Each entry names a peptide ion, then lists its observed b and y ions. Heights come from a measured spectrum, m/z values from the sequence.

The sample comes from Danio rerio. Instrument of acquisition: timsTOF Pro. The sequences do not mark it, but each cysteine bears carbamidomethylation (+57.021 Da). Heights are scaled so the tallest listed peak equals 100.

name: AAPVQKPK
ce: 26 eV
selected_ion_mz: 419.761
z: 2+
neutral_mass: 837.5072
msms:
  696.440: 100  # y6
  500.319: 100  # y4
  599.388: 45  # y5
  372.261: 37  # y3
  240.134: 27  # b3
  767.477: 14  # y7
  244.166: 8  # y2
  339.203: 8  # b4

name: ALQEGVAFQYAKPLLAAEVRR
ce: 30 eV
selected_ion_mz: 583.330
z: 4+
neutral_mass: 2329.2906
msms:
  612.383: 100  # y11²⁺
  916.531: 41  # y16²⁺
  576.864: 37  # y10²⁺
  430.288: 33  # y3
  630.368: 32  # y5
  442.230: 28  # b4
  331.220: 26  # y2
  815.454: 26  # b15²⁺
  945.041: 22  # y17²⁺
  758.912: 21  # b14²⁺
  313.187: 20  # b3
  512.817: 20  # y9²⁺
  702.370: 19  # b13²⁺
  598.320: 17  # b6
  1009.563: 16  # y18²⁺
  757.944: 13  # y13²⁺
  831.478: 12  # y14²⁺
  701.405: 10  # y6
  814.489: 7  # y7
  866.996: 7  # y15²⁺
  693.914: 7  # y12²⁺
  1000.546: 6  # b19²⁺
  927.573: 5  # y8
  1024.626: 5  # y9

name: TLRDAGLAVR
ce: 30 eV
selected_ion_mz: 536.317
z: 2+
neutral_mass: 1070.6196
msms:
  515.330: 100  # y5
  586.367: 82  # y6
  557.304: 73  # b5
  614.326: 67  # b6
  798.447: 67  # b8
  274.187: 62  # y2
  486.267: 60  # b4
  458.309: 59  # y4
  701.394: 58  # y7
  857.495: 46  # y8
  371.240: 42  # b3
  345.224: 33  # y3
  727.410: 23  # b7
  897.515: 14  # b9

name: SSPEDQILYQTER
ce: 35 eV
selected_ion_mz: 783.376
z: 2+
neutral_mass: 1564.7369
msms:
  696.331: 100  # y5
  809.415: 92  # y6
  533.268: 83  # y4
  922.499: 54  # y7
  405.209: 44  # y3
  644.252: 30  # b6
  1161.542: 30  # b10
  757.336: 28  # b7
  1391.680: 22  # y11
  401.167: 20  # b4
  1294.627: 18  # y10
  304.162: 14  # y2
  1033.484: 13  # b9
  516.194: 12  # b5
  870.420: 12  # b8
  1050.558: 5  # y8
  1165.585: 5  # y9

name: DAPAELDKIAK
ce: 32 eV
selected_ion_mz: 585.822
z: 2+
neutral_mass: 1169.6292
msms:
  887.520: 100  # y8
  984.572: 80  # y9
  687.440: 73  # y6
  816.483: 65  # y7
  574.356: 51  # y5
  355.161: 35  # b4
  459.329: 35  # y4
  597.288: 20  # b6
  284.124: 17  # b3
  484.204: 17  # b5
  331.234: 16  # y3
  1024.531: 13  # b10
  218.150: 11  # y2
  712.315: 10  # b7
  953.494: 9  # b9
  840.410: 4  # b8

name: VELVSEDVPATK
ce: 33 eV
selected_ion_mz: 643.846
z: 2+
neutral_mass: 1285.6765
msms:
  416.250: 100  # y4
  342.202: 53  # b3
  515.319: 52  # y5
  846.420: 36  # y8
  229.118: 29  # b2
  1058.573: 28  # y10
  441.271: 26  # b4
  319.198: 24  # y3
  945.489: 24  # y9
  759.388: 21  # y7
  630.346: 18  # y6
  248.160: 15  # y2
  528.303: 11  # b5
  772.372: 11  # b7
  871.441: 9  # b8
  1187.615: 5  # y11
  1039.531: 4  # b10